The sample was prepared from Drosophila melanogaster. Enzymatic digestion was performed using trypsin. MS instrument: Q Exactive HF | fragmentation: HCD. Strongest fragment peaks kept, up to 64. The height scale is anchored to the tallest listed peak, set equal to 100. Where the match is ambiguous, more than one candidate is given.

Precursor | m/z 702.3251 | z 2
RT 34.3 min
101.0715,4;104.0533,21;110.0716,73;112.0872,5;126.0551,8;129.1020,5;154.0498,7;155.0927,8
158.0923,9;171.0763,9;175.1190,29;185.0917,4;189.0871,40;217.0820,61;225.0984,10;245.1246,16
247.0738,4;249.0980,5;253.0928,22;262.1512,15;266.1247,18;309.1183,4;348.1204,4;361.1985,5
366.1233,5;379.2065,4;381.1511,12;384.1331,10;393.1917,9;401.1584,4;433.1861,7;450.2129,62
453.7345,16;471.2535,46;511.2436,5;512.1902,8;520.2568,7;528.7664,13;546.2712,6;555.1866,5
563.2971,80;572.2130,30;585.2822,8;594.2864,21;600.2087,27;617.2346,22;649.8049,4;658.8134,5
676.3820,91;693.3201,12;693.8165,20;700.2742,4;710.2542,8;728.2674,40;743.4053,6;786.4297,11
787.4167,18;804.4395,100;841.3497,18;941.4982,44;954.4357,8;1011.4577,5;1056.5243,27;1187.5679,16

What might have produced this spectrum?
SEMDHQILGM(ox)AR
Assignment confidence: confident, 99%

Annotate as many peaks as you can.
| m/z | ion |
|---|---|
| 175.12 | y1 |
| 393.19 | y3 |
| 450.21 | y4 |
| 563.30 | y5 |
| 676.38 | y6 |
| 804.44 | y7 |
| 941.50 | y8 |
| 471.25 | y8^2 |
| 1056.52 | y9 |
| 528.77 | y9^2 |
| 1187.57 | y10 |
| 594.29 | y10^2 |
| 658.81 | y11^2 |
| 217.08 | b2 |
| 348.12 | b3 |
| 600.21 | b5 |
| 728.27 | b6 |
| 841.35 | b7 |
| 954.44 | b8 |
| 1011.46 | b9 |
| 158.09 | y1-NH3 |
| 433.19 | y4-NH3 |
| 546.27 | y5-NH3 |
| 787.42 | y7-NH3 |
| 520.26 | y9-NH3^2 |
| 585.28 | y10-H2O^2 |
| 649.80 | y11-H2O^2 |
| 710.25 | b6-H2O |
| 189.09 | a2 |
| 572.21 | a5 |
| 700.27 | a6 |
| 693.32 | precursor-H2O^2 |
| 693.82 | precursor-NH3^2 |
| 225.10 | DH-CO internal |
| 247.07 | MD internal |
| 253.09 | DH internal |
| 266.12 | HQ internal |
| 379.21 | HQI internal |
| 381.15 | DHQ internal |
| 384.13 | MDH internal |
| 512.19 | MDHQ internal |
| 101.07 | imm. Q |
| 104.05 | imm. M |
| 110.07 | imm. H |
| 112.09 | imm. R-NH3 |

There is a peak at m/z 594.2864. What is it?
m/z 594.2864 is y10^2: the last 10 residues (MDHQILGMAR), charge 2+.

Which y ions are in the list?
y1, y3, y4, y5, y6, y7, y8, y9, y10 and y11.

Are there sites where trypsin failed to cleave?
No.

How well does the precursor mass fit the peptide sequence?
The theoretical m/z is 702.3239, which gives an error of +1.7 ppm.